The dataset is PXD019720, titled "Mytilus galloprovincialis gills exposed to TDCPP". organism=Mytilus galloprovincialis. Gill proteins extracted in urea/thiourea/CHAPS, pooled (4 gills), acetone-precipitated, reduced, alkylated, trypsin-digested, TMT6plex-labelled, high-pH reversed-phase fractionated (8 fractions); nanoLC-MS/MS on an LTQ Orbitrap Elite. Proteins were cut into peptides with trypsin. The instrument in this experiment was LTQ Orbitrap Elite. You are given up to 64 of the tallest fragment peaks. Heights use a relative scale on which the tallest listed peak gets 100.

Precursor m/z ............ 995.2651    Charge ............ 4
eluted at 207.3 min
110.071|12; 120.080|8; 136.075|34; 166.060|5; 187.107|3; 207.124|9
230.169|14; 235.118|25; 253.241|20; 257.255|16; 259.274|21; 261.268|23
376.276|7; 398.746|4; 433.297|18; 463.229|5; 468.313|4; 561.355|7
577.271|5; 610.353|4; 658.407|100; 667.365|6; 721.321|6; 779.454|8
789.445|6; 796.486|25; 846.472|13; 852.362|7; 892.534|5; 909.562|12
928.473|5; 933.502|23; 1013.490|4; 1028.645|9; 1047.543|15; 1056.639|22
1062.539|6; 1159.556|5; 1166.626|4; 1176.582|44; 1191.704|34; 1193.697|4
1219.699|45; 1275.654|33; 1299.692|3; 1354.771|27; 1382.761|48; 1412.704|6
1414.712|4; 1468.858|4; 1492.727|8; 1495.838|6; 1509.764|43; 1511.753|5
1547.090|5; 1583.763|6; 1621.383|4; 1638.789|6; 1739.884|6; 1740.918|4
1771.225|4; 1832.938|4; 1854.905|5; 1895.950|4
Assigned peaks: 110.071 is immonium H; 120.080 is immonium F; 136.075 is immonium Y; 187.107 is int(SV); 207.124 is int(PH-CO); 230.169 is tag ion; 235.118 is int(PH); 376.276 is y1; 398.746 is b5++; 433.297 is y2; 463.229 is int(VEPH); 468.313 is b2-NH3; 561.355 is y3; 577.271 is int(PHVEN); 610.353 is b8++; 658.407 is y4; 779.454 is b5-NH3; 789.445 is y5; 796.486 is b5; 846.472 is y6; 892.534 is b6-NH3; 909.562 is b6; 933.502 is y7; 1028.645 is a7; 1047.543 is y8; 1056.639 is b7; 1062.539 is y18++; 1159.556 is y9-NH3; 1176.582 is y9; 1191.704 is a8; 1219.699 is b8; 1275.654 is y10; 1354.771 is a9; 1382.761 is b9; 1412.704 is y11; 1492.727 is y12-NH3; 1495.838 is b10; 1509.764 is y12
Sequence: [+229.1629]-VRPVDIFYYLEDDSISVVEPHVENSGMPQGK[+229.1629], probability 99%
PTMs: a TMT 6/10/11-plex tag on the N-terminus and a TMT 6/10/11-plex tag on K31
Molecular formula: C173[13C]8H279N41[15N]2O55S
Theoretical neutral mass: 3977.0286 Da
Intensity explained: 79%
Bond coverage: 19 of 30
Protein match: EF-hand domain-containing protein 1 (MGAL_10B034900, A0A8B6DR40)
Location: 1267-1297
Taxon: Mytilus galloprovincialis
Order not fixed by the main ion series: V1-D5, E11-D13, S14-E19